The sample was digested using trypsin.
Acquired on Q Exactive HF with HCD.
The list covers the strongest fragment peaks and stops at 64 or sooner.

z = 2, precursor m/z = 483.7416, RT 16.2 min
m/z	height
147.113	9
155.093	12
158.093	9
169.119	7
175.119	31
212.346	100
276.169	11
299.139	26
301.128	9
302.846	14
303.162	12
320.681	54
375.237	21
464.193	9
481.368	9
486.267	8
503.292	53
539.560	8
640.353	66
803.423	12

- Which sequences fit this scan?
  YYHQVTR (confidence 99%)

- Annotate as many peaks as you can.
    158.093 y1-NH3
  175.119 y1
  276.169 y2
  299.139 a2
  301.128 YH internal
  320.681 y5++
  375.237 y3
  464.193 b3
  486.267 y4-NH3
  503.292 y4
  640.353 y5
  803.423 y6